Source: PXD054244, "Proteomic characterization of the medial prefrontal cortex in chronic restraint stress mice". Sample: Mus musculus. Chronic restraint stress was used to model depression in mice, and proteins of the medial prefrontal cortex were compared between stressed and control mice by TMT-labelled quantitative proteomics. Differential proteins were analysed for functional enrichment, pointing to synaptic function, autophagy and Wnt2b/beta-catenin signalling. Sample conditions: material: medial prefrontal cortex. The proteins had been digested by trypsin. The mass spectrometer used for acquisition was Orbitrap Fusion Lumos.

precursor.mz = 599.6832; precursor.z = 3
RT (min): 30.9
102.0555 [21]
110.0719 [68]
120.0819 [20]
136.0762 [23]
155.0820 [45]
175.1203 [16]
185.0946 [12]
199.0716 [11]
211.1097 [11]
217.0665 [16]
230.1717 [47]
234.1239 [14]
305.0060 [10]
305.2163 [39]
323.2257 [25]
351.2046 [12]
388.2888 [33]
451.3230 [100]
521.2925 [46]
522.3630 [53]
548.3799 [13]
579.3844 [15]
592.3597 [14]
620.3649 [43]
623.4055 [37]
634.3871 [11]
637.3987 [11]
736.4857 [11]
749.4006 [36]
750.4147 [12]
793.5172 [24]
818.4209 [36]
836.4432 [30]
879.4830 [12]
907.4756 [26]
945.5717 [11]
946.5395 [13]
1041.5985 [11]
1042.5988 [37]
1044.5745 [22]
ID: [TMTpro]-SEVESAPGLTAK[TMTpro], 99%
Mods: a TMTpro tag on the N-terminus and a TMTpro tag on K12
Mass error: +5.6 ppm
Matched intensity: 55%
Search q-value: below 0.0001
Taxon: Mus musculus
Measured neutral mass: 1796.028 Da
Stretches of unproven order: S1-E2
Fragment matches: 102.0555 immonium E, 155.0820 int. PG, 305.2163 intact tag, 451.3230 y1, 521.2925 b2, 522.3630 y2, 592.3597 a3, 620.3649 b3, 623.4055 y3, 736.4857 y4, 749.4006 b4, 793.5172 y5, 818.4209 b5-18, 836.4432 b5, 879.4830 a6, 907.4756 b6